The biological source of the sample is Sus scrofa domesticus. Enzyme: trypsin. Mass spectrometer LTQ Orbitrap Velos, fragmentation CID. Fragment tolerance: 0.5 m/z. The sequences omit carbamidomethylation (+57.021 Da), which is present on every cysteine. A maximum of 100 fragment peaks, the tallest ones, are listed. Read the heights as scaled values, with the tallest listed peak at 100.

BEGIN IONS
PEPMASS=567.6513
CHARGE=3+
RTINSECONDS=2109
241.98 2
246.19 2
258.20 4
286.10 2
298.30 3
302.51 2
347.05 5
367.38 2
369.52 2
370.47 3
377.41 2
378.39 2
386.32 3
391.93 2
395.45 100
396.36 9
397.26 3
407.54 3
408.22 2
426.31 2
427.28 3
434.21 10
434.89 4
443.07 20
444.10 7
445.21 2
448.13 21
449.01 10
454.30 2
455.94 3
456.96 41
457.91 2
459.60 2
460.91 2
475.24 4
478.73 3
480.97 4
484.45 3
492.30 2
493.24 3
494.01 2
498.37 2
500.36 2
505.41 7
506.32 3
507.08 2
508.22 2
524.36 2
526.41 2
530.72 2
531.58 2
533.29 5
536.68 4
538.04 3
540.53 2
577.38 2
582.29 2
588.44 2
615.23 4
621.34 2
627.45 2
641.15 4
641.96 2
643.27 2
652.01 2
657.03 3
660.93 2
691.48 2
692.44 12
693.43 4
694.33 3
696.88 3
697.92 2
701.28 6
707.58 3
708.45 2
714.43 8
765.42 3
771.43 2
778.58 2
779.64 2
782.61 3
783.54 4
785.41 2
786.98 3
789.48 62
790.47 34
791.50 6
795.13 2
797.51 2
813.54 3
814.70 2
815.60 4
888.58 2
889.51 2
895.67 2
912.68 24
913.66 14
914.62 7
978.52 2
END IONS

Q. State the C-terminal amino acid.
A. Lysine, K.

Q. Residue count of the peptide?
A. It contains 14 residues.

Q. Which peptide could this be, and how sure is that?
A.
1. KKIQEWVPPSTPYK (confidence 99%)

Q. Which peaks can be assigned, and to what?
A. 370.47 b3+ | 395.45 y7++ | 448.13 b7-H2O++ | 456.96 b7++ | 498.37 b4+ | 627.45 b5+ | 692.44 y6+ | 693.43 y6+ isotope | 789.48 y7+ | 790.47 y7+ isotope | 813.54 b6+ | 814.70 b6+ isotope | 912.68 b7+ | 913.66 b7+ isotope

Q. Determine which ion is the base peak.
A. Identity of m/z 395.45: y7++ - the last 7 residues (PPSTPYK), charge 2+.

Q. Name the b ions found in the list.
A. b3, b4, b5, b6 and b7.

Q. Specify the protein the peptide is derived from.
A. NADH dehydrogenase [ubiquinone] 1 alpha subcomplex subunit 12 (NDUFA12, A0A4X1SJF2), residues 132 to 145.